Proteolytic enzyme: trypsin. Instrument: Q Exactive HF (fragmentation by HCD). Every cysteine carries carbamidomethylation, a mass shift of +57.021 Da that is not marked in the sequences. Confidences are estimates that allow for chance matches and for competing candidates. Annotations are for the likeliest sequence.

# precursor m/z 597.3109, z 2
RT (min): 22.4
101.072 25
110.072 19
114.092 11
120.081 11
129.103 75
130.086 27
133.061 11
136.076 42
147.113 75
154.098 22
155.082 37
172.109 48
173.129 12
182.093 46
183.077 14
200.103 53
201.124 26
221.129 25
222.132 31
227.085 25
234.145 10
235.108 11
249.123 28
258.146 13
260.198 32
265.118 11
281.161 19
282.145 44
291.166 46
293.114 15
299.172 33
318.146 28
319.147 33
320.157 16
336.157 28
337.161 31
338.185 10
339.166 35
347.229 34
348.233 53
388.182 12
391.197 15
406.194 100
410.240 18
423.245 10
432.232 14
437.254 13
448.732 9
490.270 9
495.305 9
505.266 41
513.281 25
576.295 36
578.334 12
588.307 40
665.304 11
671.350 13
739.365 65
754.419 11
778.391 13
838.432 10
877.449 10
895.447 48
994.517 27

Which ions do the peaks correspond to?
y1+	147.113
y2+	234.145
y3+	291.166
y4+	406.194
y5+	505.266
y6+	576.295
y7+	739.365
y8+	838.432
y9+	895.447
y10+	994.517
b2+	200.103
b3+	299.172
y1-H2O+	129.103
y1-NH3+	130.086
y4-H2O+	388.182
y9-H2O+	877.449
b2-H2O+	182.093
b2-NH3+	183.077
b3-H2O+	281.161
b3-NH3+	282.145
b4-H2O+	338.185
b4-NH3+	339.166
b5-H2O+	437.254
b7-H2O+	671.350
a1+	101.072
a2+	172.109
precursor-H2O++	588.307
YA internal	235.108
GVYA internal	391.197
Y immonium	136.076

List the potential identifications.
QAVGVYAVN[Deamidated]GSK
Confidence: 0.99
Other contenders: n/a

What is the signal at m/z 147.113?
It is y1+ at m/z 147.113: the last residue (K), charge 1+.

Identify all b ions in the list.
b2 and b3.

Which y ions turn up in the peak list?
y1, y2, y3, y4, y5, y6, y7, y8, y9 and y10.